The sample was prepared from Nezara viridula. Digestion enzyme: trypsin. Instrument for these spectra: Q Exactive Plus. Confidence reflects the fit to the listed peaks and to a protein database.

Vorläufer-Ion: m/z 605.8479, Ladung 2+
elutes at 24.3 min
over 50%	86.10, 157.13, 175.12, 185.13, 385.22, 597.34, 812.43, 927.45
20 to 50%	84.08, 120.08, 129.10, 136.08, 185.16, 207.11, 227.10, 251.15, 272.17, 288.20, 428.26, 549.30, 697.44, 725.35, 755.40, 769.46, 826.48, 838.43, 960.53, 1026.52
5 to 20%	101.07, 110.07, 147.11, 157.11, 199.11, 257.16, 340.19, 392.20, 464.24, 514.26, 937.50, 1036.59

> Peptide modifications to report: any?
The answer is no.

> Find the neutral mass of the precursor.
With 1.00728 as the proton mass, (m/z − 1.00728) × 2 = 1209.681 Da.

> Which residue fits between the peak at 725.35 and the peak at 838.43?
The observed gap, 113.08, agrees with the residue mass of leucine or isoleucine (L/I), 113.08.

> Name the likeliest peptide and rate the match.
#1 RLDEPNLVVR (99%)

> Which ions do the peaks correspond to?
  86.10 L/I immonium
  157.11 y1-H2O
  175.12 y1
  257.16 y2-NH3
  385.22 b3
  514.26 b4
  597.34 precursor-NH3^2
  697.44 y6
  725.35 b6
  826.48 y7
  838.43 b7
  937.50 b8
  1036.59 b9
Probable co-eluting peptide: ALVDGPETGVPR (2+), giving b2 185.13, y2 272.17, y4 428.26, y7 755.40, y8 812.43, y9 927.45, y10 1026.52